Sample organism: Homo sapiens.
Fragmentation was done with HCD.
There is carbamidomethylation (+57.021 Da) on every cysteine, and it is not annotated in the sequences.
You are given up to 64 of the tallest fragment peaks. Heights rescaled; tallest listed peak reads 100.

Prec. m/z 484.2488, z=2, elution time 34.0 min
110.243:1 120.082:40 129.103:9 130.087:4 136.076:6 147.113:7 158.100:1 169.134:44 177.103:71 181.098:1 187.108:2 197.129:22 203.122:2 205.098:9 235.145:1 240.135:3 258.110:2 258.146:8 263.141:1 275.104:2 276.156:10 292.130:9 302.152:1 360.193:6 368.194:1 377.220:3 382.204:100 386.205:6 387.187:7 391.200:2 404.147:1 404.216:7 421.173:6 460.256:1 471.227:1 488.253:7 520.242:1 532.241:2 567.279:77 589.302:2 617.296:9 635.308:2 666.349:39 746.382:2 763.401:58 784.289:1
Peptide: GFPVYQEK
Posterior probability: 99%
Next best: none found
Formula: C46H66N10O13; Monoisotopic mass: 966.4811 Da; Precursor error: +2.0 ppm; Matched intensity: 95%; Bonds covered: 6 of 7; From protein: Ankyrin repeat and MYND domain-containing protein 2 (ANKMY2, Q8IV38); Location: 258-265; Species: Homo sapiens; Measured neutral mass: 966.483 Da; Residues the ladder does not order: G1-F2
Assignments:
- y6 2+, 382.204
- y4, 567.279
- a2, 177.103
- y6, 763.401
- int PV-CO, 169.134
- imm. F, 120.082
- y5, 666.349
- int PV, 197.129
- y2, 276.156
- y1-H2O, 129.103
- b2, 205.098
- int PVYQE, 617.296
- int YQ, 292.130
- y2-H2O, 258.146
- y3, 404.216
- int PVYQ, 488.253
- y1, 147.113
- y3-NH3, 387.187
- int PVY, 360.193
- y3-H2O, 386.205
- int YQE, 421.173
- imm. Y, 136.076
- y1-NH3, 130.087
- y6-NH3, 746.382
- int VYQ, 391.200
- int QE, 258.110
- b3, 302.152
- int VY, 263.141
- int VYQE, 520.242
- int VY-CO, 235.145